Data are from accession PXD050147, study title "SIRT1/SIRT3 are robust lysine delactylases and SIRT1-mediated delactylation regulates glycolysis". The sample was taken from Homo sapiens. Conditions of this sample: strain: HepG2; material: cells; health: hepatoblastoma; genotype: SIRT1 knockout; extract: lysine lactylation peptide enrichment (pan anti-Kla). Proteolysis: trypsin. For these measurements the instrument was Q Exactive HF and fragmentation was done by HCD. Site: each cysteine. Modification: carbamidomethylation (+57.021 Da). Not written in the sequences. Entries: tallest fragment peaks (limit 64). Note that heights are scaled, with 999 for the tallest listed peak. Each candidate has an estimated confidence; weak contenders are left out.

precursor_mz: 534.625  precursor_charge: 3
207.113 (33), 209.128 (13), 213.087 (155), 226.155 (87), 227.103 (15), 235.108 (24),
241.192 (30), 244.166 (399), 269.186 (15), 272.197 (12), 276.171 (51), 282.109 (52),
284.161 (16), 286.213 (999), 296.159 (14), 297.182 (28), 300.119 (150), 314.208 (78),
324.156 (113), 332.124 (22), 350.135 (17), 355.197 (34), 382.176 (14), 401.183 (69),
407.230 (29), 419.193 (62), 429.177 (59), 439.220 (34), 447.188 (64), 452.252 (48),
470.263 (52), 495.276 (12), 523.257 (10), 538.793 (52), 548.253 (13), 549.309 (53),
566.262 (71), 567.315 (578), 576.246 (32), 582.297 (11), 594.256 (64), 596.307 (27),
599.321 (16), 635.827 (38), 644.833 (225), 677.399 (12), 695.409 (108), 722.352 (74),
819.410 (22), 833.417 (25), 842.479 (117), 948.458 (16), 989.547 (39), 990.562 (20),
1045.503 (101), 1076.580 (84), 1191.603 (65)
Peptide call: K(+72.02)LPDSFFKPPEPK
Conf.: highly likely, 90%
Next best: none
Modifications: lactylation on K1
Molecular formula: C77H116N16O21
Calculated monoisotopic mass: 1600.8501 Da
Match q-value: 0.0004
Taxon: Homo sapiens
Order not shown by the fragments: K1-L2, P10-E11, P12-K13
What each peak is:
a2: 286.213
y5: 567.315
y2: 244.166
y11++: 644.833
internal PD: 213.087
internal PDS: 300.119
y7: 842.479
internal PPE: 324.156
y6: 695.409
y2-H2O: 226.155
y9: 1076.580
b2: 314.208
internal PDSFFK: 722.352
y10: 1191.603
internal PDSFF: 594.256
internal PDSF: 447.188
y5-H2O: 549.309
y4: 470.263
internal PDS-H2O: 282.109
y9++: 538.793
internal FK: 276.171
y4-H2O: 452.252
y8: 989.547
y11-H2O++: 635.827
y3-H2O: 355.197
internal SF-CO: 207.113
b2-NH3: 297.182
y10++: 596.307
internal SF: 235.108
internal DSF-H2O: 332.124
internal DSF: 350.135
y5++: 284.161
internal PE: 227.103
internal SFF: 382.176
y8++: 495.276
y6-H2O: 677.399